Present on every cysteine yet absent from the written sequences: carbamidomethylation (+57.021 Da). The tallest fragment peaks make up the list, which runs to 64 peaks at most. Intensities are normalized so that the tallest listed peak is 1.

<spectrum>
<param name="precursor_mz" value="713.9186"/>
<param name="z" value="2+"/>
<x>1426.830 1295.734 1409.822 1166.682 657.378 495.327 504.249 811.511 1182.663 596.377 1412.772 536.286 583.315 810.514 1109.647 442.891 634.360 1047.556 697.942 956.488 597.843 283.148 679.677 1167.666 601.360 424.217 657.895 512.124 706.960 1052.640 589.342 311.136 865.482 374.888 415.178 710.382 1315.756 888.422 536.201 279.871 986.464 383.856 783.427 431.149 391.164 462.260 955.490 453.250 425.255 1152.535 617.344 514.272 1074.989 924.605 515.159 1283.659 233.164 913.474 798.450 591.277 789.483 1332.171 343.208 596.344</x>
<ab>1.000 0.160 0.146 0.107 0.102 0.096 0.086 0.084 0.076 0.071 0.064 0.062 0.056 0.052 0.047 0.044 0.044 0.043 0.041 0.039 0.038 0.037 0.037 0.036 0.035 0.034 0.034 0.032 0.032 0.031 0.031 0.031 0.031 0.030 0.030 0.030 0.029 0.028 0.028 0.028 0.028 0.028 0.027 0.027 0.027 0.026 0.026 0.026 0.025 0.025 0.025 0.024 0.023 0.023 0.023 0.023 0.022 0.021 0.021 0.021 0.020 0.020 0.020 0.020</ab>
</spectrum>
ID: IFGGEIK[hydroxyisobutyryl]THILL - 90%
Modified residues: hydroxyisobutyrylation on K7 | Formula: C68H111N15O18 | Cleavages seen: 10 of 11 | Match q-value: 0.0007 | From protein: Protein disulfide-isomerase (P4hb, P09103) | Location: 250-261 | Stretches of unproven order: H9-I10
Fragment annotation: {"233.164": "a2", "391.164": "internal FGGE", "453.250": "internal K[hydroxyisobutyryl]TH", "495.327": "y4", "504.249": "b5", "583.315": "b10-17^2", "596.377": "y5", "657.378": "y11^2", "810.514": "y6", "1052.640": "y8", "1109.647": "y9", "1166.682": "y10", "1182.663": "b10", "1295.734": "b11", "1426.830": "precursor"}

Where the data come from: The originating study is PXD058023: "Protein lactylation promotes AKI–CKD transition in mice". Species of origin: Mus musculus. Conditions of this sample: material: kidney. Digest: trypsin. Note that the instrument was timsTOF Pro. Fragments with a clear isotope pattern were recalculated as singly charged ions.